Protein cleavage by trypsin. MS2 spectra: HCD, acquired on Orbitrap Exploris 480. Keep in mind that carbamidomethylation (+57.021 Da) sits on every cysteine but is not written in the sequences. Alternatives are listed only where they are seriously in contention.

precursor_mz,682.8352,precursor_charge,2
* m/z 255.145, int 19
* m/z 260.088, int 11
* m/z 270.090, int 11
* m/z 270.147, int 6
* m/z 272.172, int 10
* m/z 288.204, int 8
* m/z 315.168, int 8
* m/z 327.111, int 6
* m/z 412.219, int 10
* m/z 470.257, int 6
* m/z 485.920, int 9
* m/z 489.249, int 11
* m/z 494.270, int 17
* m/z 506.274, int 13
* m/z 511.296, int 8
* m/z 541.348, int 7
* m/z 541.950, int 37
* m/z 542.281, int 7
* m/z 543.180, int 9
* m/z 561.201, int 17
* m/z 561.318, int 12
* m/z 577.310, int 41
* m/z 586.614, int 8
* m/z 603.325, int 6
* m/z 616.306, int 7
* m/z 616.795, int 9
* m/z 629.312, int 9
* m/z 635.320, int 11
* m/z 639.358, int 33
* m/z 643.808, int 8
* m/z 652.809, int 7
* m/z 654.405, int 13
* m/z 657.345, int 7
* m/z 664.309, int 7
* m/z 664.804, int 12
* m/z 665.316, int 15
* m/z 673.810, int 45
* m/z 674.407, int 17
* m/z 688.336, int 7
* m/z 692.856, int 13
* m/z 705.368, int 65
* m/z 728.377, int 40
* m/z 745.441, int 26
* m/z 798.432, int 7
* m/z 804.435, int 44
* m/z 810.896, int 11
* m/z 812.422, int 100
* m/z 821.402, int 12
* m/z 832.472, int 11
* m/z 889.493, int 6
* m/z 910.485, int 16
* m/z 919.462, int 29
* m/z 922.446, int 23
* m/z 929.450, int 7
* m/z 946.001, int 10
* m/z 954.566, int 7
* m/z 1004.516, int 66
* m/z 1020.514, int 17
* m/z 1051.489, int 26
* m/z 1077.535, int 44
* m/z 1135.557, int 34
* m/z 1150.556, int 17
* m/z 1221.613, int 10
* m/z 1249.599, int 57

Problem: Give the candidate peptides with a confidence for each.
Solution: RIYQLASGDMNP
Assignment confidence: 99%

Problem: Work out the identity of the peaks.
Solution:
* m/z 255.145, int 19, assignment unassigned
* m/z 260.088, int 11, assignment internal SGD
* m/z 270.090, int 11, assignment unassigned
* m/z 270.147, int 6, assignment unassigned
* m/z 272.172, int 10, assignment unassigned
* m/z 288.204, int 8, assignment unassigned
* m/z 315.168, int 8, assignment unassigned
* m/z 327.111, int 6, assignment unassigned
* m/z 412.219, int 10, assignment unassigned
* m/z 470.257, int 6, assignment unassigned
* m/z 485.920, int 9, assignment unassigned
* m/z 489.249, int 11, assignment unassigned
* m/z 494.270, int 17, assignment unassigned
* m/z 506.274, int 13, assignment unassigned
* m/z 511.296, int 8, assignment unassigned
* m/z 541.348, int 7, assignment unassigned
* m/z 541.950, int 37, assignment unassigned
* m/z 542.281, int 7, assignment unassigned
* m/z 543.180, int 9, assignment unassigned
* m/z 561.201, int 17, assignment unassigned
* m/z 561.318, int 12, assignment b4
* m/z 577.310, int 41, assignment unassigned
* m/z 586.614, int 8, assignment unassigned
* m/z 603.325, int 6, assignment unassigned
* m/z 616.306, int 7, assignment b11-H2O^2
* m/z 616.795, int 9, assignment b11-NH3^2
* m/z 629.312, int 9, assignment unassigned
* m/z 635.320, int 11, assignment unassigned
* m/z 639.358, int 33, assignment unassigned
* m/z 643.808, int 8, assignment unassigned
* m/z 652.809, int 7, assignment unassigned
* m/z 654.405, int 13, assignment unassigned
* m/z 657.345, int 7, assignment unassigned
* m/z 664.309, int 7, assignment unassigned
* m/z 664.804, int 12, assignment unassigned
* m/z 665.316, int 15, assignment unassigned
* m/z 673.810, int 45, assignment unassigned
* m/z 674.407, int 17, assignment b5
* m/z 688.336, int 7, assignment unassigned
* m/z 692.856, int 13, assignment unassigned
* m/z 705.368, int 65, assignment unassigned
* m/z 728.377, int 40, assignment unassigned
* m/z 745.441, int 26, assignment b6
* m/z 798.432, int 7, assignment unassigned
* m/z 804.435, int 44, assignment unassigned
* m/z 810.896, int 11, assignment unassigned
* m/z 812.422, int 100, assignment unassigned
* m/z 821.402, int 12, assignment unassigned
* m/z 832.472, int 11, assignment b7
* m/z 889.493, int 6, assignment b8
* m/z 910.485, int 16, assignment unassigned
* m/z 919.462, int 29, assignment unassigned
* m/z 922.446, int 23, assignment unassigned
* m/z 929.450, int 7, assignment unassigned
* m/z 946.001, int 10, assignment unassigned
* m/z 954.566, int 7, assignment unassigned
* m/z 1004.516, int 66, assignment b9
* m/z 1020.514, int 17, assignment unassigned
* m/z 1051.489, int 26, assignment unassigned
* m/z 1077.535, int 44, assignment unassigned
* m/z 1135.557, int 34, assignment b10
* m/z 1150.556, int 17, assignment unassigned
* m/z 1221.613, int 10, assignment a11
* m/z 1249.599, int 57, assignment b11

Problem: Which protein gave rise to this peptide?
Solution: Long-chain-fatty-acid CoA ligase (MXAN_1528, Q1DC43), residues 372 to 383.